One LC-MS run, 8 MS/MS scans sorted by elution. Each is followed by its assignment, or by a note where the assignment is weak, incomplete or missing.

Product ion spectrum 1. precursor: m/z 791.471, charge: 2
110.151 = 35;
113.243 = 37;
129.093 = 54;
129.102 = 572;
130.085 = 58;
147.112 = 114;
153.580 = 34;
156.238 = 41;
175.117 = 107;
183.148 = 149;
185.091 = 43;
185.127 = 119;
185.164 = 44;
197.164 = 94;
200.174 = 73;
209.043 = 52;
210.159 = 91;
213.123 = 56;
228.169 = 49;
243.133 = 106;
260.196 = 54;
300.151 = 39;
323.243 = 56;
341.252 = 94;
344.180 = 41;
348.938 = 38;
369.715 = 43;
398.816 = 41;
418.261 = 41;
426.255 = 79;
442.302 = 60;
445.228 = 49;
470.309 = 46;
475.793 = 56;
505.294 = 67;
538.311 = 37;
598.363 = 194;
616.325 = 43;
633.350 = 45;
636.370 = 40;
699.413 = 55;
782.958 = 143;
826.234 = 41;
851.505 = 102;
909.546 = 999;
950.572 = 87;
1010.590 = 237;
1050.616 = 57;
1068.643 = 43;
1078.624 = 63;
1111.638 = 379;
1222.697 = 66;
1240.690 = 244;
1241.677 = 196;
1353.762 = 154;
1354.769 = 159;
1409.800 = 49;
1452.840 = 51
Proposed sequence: KVIETTPLTPAALAR isolated at M+1 (confidence 99%)
Explained peaks: 175.117 is y1; 185.127 is AL internal; 200.174 is a2; 210.159 is b2-H2O; 228.169 is b2; 243.133 is IE internal; 300.151 is TTP internal; 323.243 is b3-H2O; 341.252 is b3; 344.180 is IET internal; 445.228 is IETT internal; 598.363 is y6; 699.413 is y7; 909.546 is y9; 1010.590 is y10; 1111.638 is y11; 1222.697 is b12; 1240.690 is y12; 1353.762 is y13; 1354.769 is y13 M+1; 1452.840 is y14

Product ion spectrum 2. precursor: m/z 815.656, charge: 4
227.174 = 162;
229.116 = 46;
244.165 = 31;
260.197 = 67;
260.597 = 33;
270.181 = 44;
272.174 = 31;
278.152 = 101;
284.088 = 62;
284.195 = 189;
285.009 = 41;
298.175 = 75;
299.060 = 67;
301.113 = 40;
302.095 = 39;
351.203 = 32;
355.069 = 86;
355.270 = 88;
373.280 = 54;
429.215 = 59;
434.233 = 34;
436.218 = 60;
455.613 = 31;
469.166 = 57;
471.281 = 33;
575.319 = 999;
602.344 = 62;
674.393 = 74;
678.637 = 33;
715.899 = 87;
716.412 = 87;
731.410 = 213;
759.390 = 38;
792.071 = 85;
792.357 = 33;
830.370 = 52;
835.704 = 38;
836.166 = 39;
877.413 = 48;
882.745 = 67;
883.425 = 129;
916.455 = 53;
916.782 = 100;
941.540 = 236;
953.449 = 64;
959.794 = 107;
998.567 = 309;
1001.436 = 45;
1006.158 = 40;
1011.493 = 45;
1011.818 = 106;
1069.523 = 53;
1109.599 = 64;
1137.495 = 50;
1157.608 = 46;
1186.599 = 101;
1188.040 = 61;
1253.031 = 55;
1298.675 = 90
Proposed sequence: ILGVETGGC[+57.0215]PHTAIREDASHNQEALNDLLK isolated at M+1 (confidence 90%)
Explained peaks: 227.174 is b2; 260.197 is y2; 284.195 is b3; 355.270 is y3-H2O; 373.280 is y3; 471.281 is y4-NH3; 602.344 is y5; 882.745 is y24³⁺; 916.455 is y25³⁺; 916.782 is y25³⁺ M+1; 1011.493 is y28³⁺; 1157.608 is y10; 1186.599 is y21²⁺

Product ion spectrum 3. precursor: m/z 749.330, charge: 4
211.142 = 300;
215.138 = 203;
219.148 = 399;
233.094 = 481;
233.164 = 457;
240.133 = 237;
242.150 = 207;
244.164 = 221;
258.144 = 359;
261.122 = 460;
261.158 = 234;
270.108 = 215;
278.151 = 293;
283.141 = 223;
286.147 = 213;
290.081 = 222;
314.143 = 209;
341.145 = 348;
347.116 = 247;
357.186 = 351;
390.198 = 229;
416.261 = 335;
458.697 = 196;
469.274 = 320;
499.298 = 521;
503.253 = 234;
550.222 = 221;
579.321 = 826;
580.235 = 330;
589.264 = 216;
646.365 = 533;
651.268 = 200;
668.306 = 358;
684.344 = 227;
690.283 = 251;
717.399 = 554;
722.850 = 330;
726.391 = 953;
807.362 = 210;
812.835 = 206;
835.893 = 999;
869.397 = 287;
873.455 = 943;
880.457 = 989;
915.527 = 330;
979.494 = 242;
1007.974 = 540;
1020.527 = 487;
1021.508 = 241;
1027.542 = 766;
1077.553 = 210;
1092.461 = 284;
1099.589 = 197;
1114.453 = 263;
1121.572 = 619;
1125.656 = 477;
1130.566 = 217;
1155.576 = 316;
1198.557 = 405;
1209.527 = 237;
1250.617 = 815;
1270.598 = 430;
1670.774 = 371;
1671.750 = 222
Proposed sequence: WC[+57.0215]LAHHQENFAYTHFEEIC[+57.0215]EIMK isolated at M+1 (confidence 30%)
Explained peaks: 261.122 is y2-NH3; 278.151 is y2; 347.116 is b2; 458.697 is b7-NH3²⁺; 503.253 is y4-NH3; 580.235 is b9-NH3²⁺; 668.306 is b5; 835.893 is y13²⁺; 1092.461 is b17-NH3²⁺; 1198.557 is y9; 1670.774 is y13

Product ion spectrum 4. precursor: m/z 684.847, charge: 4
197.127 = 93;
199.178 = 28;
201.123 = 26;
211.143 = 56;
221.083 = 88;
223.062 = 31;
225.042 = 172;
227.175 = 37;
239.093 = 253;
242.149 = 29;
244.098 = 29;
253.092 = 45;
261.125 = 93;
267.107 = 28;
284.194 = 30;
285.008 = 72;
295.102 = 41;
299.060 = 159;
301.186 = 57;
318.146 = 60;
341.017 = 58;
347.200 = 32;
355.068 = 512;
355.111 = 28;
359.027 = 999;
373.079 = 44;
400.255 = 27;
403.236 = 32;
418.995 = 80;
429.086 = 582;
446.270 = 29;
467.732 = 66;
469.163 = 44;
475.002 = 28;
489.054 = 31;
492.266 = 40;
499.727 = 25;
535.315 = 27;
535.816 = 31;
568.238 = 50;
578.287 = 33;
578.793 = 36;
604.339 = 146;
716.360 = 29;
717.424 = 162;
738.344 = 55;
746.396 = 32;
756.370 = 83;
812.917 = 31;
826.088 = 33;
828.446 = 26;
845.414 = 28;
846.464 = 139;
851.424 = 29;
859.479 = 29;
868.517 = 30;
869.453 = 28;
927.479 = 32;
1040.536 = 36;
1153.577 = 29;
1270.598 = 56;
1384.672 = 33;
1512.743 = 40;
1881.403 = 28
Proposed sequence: LM[+15.9949]GIVSEHDLLGALDDGHELGTVTAR isolated at M+1 (confidence 99%)
Explained peaks: 197.127 is b2-CH4SO; 261.125 is b2; 318.146 is b3; 347.200 is y3; 446.270 is y4; 492.266 is y9²⁺; 499.727 is b9²⁺; 578.287 is y11²⁺; 578.793 is y11²⁺ M+1; 604.339 is y6; 717.424 is y7; 756.370 is y15²⁺; 812.917 is y16²⁺; 828.446 is y8-H2O; 846.464 is y8; 869.453 is y17²⁺; 1040.536 is y10; 1270.598 is y12

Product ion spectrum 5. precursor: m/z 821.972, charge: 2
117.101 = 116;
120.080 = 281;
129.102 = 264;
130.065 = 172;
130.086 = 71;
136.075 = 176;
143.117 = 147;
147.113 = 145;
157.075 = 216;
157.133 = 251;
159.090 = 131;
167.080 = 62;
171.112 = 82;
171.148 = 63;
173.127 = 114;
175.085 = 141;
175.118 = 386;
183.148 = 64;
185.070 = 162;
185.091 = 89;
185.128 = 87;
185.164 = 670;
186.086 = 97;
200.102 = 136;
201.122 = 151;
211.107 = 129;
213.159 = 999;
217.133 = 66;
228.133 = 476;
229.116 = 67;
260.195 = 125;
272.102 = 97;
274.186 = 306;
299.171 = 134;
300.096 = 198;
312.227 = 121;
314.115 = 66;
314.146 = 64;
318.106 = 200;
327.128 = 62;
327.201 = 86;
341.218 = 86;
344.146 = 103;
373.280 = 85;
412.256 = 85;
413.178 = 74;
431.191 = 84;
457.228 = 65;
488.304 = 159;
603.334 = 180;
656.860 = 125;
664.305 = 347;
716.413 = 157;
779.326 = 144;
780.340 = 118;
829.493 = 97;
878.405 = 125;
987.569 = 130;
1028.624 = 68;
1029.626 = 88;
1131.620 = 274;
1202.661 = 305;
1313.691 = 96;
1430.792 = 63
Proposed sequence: IVVQAGSSALLDDILK isolated at M+1 (confidence 99%)
Explained peaks: 129.102 is y1-H2O; 130.086 is y1-NH3; 147.113 is y1; 185.164 is a2; 213.159 is b2; 260.195 is y2; 299.171 is VQA internal; 312.227 is b3; 327.201 is VVQ internal; 344.146 is LDD internal; 373.280 is y3; 457.228 is LLDD internal; 488.304 is y4; 603.334 is y5; 656.860 is y13-H2O²⁺; 716.413 is y6; 829.493 is y7; 987.569 is y9; 1131.620 is y11; 1202.661 is y12; 1313.691 is y13-NH3

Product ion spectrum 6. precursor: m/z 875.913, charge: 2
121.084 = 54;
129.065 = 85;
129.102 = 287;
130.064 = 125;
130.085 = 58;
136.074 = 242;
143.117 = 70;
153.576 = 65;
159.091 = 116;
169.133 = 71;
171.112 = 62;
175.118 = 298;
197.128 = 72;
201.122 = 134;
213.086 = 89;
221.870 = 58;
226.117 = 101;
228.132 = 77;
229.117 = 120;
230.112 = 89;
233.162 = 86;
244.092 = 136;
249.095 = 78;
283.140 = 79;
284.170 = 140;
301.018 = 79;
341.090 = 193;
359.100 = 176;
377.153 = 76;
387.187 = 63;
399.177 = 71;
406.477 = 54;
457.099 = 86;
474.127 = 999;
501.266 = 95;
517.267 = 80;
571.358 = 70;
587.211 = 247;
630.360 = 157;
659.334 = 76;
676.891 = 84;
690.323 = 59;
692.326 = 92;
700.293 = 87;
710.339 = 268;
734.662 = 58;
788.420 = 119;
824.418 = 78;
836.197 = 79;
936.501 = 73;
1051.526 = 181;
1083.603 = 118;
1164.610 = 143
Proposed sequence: C[+57.0215]SQ[-17.0265]DLLDLIGTMHHK (confidence 75%)
Explained peaks: 129.102 is y1-H2O; 130.085 is y1-NH3; 143.117 is IG-CO internal; 171.112 is IG internal; 201.122 is DL-CO internal; 229.117 is DL internal; 284.170 is y2; 341.090 is b3-H2O; 359.100 is b3; 457.099 is b4-NH3; 474.127 is b4; 517.267 is y9-H2O²⁺; 587.211 is b5; 692.326 is y6-H2O; 700.293 is b6; 710.339 is y6; 936.501 is y8; 1051.526 is y9; 1164.610 is y10

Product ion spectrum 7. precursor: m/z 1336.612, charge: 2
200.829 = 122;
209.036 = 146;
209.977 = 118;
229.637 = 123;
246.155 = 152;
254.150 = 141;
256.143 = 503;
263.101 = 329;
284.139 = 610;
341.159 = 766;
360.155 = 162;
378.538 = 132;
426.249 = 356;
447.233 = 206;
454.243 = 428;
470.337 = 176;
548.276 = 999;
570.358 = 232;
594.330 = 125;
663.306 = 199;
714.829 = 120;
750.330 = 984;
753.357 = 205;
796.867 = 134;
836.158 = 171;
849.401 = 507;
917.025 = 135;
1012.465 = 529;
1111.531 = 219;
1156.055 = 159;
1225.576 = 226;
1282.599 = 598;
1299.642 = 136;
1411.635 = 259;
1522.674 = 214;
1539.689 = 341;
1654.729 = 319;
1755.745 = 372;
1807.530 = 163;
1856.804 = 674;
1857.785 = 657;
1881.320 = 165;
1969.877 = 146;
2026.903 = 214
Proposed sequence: FDVPWGITTDQEGNVYVSDTSNAR isolated at M+1 (confidence 99%)
Explained peaks: 246.155 is y2; 256.143 is PW-CO internal; 263.101 is b2; 284.139 is PW internal; 341.159 is PWG internal; 447.233 is y4; 454.243 is PWGI internal; 548.276 is y5; 663.306 is y6; 750.330 is y7; 849.401 is y8; 1012.465 is y9; 1111.531 is y10; 1225.576 is y11; 1282.599 is y12; 1411.635 is y13; 1522.674 is y14-NH3; 1539.689 is y14; 1654.729 is y15; 1755.745 is y16; 1856.804 is y17; 1969.877 is y18; 2026.903 is y19

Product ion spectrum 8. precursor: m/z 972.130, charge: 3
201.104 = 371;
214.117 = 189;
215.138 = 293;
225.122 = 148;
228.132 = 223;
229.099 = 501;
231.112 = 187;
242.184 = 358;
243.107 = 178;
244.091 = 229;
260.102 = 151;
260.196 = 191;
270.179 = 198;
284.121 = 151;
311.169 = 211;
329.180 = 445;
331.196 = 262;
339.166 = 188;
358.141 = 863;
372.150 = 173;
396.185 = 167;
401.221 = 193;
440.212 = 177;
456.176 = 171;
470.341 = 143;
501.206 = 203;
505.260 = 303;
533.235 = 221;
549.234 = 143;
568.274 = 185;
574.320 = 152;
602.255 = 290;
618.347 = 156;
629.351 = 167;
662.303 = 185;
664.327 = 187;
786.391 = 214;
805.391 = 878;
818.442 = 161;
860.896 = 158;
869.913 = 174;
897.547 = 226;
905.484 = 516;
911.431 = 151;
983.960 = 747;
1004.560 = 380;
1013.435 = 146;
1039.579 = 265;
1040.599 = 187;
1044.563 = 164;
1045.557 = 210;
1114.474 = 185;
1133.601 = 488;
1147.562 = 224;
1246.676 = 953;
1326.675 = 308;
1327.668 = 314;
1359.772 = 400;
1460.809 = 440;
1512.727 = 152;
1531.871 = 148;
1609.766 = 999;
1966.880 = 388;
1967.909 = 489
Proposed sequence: GAGEGFTINVPMEPGEGDDAYREIFLK isolated at M+2 (confidence 85%)
Explained peaks: 242.184 is y2-H2O; 244.091 is GEG internal; 260.196 is y2; 284.121 is EPG internal; 311.169 is NVP internal; 329.180 is TIN internal; 358.141 is PME internal; 372.150 is b5; 501.206 is b6-H2O; 602.255 is b7-H2O; 805.391 is y14²⁺; 869.913 is y15²⁺; 983.960 is y17²⁺; 1039.579 is y8; 1326.675 is y11; 1327.668 is y11 M+1; 1512.727 is y13; 1609.766 is y14

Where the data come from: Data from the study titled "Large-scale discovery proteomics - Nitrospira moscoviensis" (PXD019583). Sample origin: Nitrospira moscoviensis. Recorded for this sample: run type: fraction series; strain: M-1; genome: NZ_CP011801.1; material: cells; medium: NOB mineral salts medium with nitrite; setting: membrane bioreactor, steady state; extract: soluble protein fraction, high pH reversed-phase fractionated; fraction: high pH fraction 6. The proteins were cleaved with trypsin. Measurements were performed with Q Exactive as the instrument.